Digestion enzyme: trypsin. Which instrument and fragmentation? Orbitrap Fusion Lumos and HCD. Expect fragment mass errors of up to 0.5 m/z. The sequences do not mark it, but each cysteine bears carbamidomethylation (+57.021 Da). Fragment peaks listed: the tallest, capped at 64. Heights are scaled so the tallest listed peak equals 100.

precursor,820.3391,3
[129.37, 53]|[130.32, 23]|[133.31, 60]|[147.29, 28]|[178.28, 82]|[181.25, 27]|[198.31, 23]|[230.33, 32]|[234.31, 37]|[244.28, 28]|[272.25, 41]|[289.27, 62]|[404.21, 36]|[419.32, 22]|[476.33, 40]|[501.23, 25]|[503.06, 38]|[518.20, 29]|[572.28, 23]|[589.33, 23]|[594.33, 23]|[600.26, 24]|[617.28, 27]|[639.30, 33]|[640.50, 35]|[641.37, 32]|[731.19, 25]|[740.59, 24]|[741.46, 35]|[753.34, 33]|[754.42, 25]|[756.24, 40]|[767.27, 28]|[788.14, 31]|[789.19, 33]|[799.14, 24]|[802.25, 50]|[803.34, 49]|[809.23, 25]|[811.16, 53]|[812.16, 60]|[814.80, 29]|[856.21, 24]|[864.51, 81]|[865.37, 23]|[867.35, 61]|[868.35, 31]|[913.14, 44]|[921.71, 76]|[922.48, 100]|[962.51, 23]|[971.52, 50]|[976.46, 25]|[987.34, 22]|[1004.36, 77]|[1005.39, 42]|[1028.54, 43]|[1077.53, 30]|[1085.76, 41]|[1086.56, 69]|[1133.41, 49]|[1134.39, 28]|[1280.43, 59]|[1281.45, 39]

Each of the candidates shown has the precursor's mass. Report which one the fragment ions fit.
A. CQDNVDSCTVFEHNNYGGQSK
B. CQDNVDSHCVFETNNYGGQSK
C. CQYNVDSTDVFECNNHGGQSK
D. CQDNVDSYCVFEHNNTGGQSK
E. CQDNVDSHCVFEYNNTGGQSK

Best fit: A
Matched b and y fragment ions: 23 for A, 17 for B, 11 for C, 14 for D and 14 for E.

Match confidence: 0.99
Assignments: y1 (147.29); y2 (234.31); b3 (404.21); y4 (419.32); y5 (476.33); b4-NH3 (501.23); b4 (518.20); b5-NH3 (600.26); b5 (617.28); y6 (639.30); y13 2+ (740.59); y7 (753.34); y20 3+ (767.27); y15 2+ (864.51); y8 (867.35); y8 iso1 (868.35); y16 2+ (921.71); y17-H2O 2+ (962.51); y17 2+ (971.52); y9-NH3 (987.34); y9 (1004.36); y9 iso1 (1005.39); y18 2+ (1028.54); y19 2+ (1085.76); y10 (1133.41); y10 iso1 (1134.39); y11 (1280.43); y11 iso1 (1281.45)